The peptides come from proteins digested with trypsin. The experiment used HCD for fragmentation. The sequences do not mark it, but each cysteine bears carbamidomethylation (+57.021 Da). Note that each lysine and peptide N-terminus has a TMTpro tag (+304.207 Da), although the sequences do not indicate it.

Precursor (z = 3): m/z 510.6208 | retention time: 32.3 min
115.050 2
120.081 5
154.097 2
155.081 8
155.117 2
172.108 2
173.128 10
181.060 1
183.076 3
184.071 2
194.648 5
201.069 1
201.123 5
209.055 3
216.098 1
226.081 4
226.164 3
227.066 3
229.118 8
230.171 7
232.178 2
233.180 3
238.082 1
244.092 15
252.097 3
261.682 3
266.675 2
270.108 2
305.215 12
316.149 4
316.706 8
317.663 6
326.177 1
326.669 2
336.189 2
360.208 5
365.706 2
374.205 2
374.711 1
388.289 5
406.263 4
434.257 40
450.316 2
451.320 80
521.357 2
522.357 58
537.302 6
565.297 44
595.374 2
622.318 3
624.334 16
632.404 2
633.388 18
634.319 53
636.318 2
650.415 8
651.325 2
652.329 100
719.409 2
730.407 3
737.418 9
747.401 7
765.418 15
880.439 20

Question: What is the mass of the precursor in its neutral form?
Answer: 1528.841 Da; that is (m/z − 1.00728) times 3.

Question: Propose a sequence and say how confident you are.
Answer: EMSIDQAK
Estimated confidence: 0.99

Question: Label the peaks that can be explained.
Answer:
- int SI-CO, 173.128
- int SI, 201.123
- int DQ-CO, 216.098
- y1^2, 226.164
- int ID, 229.118
- int DQ, 244.092
- y2^2, 261.682
- tag ion, 305.215
- int SID, 316.149
- y4-NH3^2, 374.711
- a1, 406.263
- b1, 434.257
- y1, 451.320
- y2, 522.357
- a2, 537.302
- b2, 565.297
- a3, 624.334
- y3-H2O, 632.404
- y3-NH3, 633.388
- b3-H2O, 634.319
- y3, 650.415
- b3, 652.329
- a4, 737.418
- b4-H2O, 747.401
- b4, 765.418
- b5, 880.439

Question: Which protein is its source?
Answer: Solute carrier family 12 member 2 (SLC12A2, P55011), residues 834 to 841.